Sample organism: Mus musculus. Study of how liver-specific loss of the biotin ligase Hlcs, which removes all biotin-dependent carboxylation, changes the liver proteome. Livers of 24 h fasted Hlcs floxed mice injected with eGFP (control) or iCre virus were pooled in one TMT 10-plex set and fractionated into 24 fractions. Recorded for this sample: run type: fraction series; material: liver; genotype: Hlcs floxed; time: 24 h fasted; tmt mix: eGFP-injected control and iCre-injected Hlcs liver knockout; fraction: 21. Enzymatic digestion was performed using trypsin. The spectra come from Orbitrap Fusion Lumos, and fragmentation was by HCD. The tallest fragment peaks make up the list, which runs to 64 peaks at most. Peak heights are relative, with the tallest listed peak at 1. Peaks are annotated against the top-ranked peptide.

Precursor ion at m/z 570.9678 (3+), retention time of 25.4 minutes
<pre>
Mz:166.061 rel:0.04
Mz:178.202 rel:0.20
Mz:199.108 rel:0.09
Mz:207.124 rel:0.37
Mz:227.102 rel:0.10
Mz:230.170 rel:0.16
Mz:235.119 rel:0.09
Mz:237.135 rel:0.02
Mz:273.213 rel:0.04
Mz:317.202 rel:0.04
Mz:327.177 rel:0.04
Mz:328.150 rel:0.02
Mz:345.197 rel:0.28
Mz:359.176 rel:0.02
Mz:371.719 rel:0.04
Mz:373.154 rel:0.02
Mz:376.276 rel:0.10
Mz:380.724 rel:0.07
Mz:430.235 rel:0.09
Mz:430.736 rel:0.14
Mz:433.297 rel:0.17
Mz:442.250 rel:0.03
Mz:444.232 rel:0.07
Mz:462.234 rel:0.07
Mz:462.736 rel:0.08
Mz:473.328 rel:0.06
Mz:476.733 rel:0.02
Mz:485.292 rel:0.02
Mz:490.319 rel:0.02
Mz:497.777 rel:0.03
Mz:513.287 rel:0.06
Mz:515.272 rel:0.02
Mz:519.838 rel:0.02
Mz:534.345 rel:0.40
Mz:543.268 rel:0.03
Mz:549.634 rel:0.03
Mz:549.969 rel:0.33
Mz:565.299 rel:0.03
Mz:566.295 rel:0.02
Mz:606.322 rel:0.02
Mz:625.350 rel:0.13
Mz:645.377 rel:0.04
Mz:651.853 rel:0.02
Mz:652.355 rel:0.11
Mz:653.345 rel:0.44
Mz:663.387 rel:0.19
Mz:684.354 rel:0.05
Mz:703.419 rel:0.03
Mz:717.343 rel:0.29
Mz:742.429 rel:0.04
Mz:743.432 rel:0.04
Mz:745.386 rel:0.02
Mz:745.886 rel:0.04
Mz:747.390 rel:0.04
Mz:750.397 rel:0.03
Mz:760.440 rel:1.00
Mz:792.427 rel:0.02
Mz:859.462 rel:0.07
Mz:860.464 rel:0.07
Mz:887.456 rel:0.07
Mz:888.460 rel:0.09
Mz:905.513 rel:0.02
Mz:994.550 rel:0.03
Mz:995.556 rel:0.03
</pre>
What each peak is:
376.276	y(1) +K(+229.16)
433.297	y(2) +G
534.345	y(3) +T
663.387	y(4) +E
760.440	y(5) +P
380.724	y(5)++
994.550	y(7) +PH
497.777	y(7)++
345.197	b(1) +(+229.16)-D
442.250	b(2) +P
513.287	b(3) +A
717.343	b(5) +GM(+15.99)
645.377	y(4)-H2O
742.429	y(5)-H2O
371.719	y(5)-H2O++
653.345	b(5)-CH4SO
750.397	b(6)-CH4SO
887.456	b(7)-CH4SO
317.202	a(1)
485.292	a(3)
549.634	p-CH4SO+++
199.108	internal-PE-CO
207.124	internal-PH-CO
227.102	internal-PE
235.119	internal-PH
328.150	internal-PET
373.154	internal-PAGM(+15.99)
230.170	tag ion
995.556	y(7) iso1
Putative IDs:
- (+229.16)-DPAGM(+15.99)PHPETGK(+229.16), 0.99
Formula: C68[13C]8H121N17[15N]2O23S; Precursor error: +0.2 ppm; Cleavages seen: 9 of 11; Protein's organism: Mus musculus; Observed mass: 1709.882 Da; Residues whose order the peaks leave open: G4-M5, P6-H7